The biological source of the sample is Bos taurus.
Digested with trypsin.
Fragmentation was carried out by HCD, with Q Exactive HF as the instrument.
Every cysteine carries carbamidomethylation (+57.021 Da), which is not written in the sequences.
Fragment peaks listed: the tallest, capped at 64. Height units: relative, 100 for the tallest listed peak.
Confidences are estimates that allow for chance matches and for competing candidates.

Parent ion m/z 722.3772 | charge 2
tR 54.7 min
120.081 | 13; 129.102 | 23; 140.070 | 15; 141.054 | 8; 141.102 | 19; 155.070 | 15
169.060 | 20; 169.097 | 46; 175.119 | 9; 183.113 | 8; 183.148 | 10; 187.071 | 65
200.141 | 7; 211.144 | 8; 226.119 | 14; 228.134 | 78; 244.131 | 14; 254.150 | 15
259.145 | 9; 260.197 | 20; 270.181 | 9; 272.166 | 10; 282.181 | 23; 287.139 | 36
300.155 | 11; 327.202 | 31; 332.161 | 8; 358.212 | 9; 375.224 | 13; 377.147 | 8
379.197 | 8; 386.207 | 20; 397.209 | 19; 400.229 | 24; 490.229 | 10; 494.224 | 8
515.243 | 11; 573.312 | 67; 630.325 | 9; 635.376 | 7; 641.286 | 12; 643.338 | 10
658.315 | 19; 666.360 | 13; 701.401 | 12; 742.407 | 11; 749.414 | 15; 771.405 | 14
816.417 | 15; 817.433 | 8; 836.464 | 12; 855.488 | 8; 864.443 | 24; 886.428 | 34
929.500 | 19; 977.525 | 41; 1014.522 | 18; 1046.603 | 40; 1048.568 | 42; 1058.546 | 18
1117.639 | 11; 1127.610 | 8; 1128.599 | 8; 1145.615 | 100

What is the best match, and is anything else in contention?
(ac)-PFVELDTSLPAGR (0.99)

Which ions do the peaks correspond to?
| m/z | ion |
|---|---|
| 120.081 | imm F |
| 140.070 | b(1) |
| 175.119 | y(1) |
| 259.145 | a(2) |
| 287.139 | b(2) |
| 358.212 | a(3) |
| 386.207 | b(3) |
| 400.229 | y(4) |
| 515.243 | b(4) |
| 701.401 | y(7) |
| 816.417 | y(8) |
| 929.500 | y(9) |
| 1058.546 | y(10) |

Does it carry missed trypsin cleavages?
None present.